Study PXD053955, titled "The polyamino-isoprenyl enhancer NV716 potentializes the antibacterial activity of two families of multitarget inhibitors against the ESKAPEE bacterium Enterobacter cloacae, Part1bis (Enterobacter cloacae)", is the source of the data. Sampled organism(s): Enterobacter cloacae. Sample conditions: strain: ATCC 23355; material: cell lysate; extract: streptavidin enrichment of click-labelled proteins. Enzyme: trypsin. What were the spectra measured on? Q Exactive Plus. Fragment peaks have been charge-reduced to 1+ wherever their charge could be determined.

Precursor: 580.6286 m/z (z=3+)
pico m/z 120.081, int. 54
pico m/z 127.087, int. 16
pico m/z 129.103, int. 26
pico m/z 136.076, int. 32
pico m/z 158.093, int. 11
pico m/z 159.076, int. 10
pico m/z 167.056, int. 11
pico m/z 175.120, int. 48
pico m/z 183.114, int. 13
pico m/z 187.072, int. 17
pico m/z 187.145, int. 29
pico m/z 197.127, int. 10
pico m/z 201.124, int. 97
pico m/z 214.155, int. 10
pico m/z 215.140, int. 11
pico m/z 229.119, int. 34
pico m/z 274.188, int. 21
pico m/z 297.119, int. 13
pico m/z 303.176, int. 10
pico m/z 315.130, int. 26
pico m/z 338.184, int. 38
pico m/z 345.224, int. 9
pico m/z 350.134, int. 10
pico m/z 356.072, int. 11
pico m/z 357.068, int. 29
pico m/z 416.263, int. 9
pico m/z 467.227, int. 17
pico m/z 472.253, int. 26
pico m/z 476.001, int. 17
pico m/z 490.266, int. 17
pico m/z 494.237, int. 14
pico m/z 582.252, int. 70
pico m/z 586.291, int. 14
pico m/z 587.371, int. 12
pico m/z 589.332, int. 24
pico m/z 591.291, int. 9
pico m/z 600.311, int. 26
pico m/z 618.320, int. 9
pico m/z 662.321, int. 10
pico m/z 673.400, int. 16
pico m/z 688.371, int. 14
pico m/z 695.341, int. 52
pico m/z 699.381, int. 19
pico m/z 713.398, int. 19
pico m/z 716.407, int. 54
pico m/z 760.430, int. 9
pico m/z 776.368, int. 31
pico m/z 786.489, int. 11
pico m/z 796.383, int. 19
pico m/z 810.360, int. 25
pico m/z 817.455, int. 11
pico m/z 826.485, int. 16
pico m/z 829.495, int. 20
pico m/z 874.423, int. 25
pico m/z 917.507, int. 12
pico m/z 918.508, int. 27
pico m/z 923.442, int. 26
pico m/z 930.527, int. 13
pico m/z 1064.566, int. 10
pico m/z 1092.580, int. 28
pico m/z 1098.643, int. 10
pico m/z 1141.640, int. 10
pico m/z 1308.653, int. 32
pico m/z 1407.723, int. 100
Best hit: LHGGEPANFLDVGGGATK, probability 0.90
Precursor error: +0.1 ppm | Intensity explained: 17% | Cleavages seen: 7 of 17 | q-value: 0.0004 | Taxon: Enterobacter cloacae | Order not fixed by the main ion series: L1-E5, L10-D11, G13-K18
Labelled peaks:
120.081,immonium F
776.368,b8
129.103,y1-H2O
923.442,b9
472.253,y6-H2O
589.332,y7
490.266,y6
494.237,b5
817.455,y9
662.321,b7
591.291,b6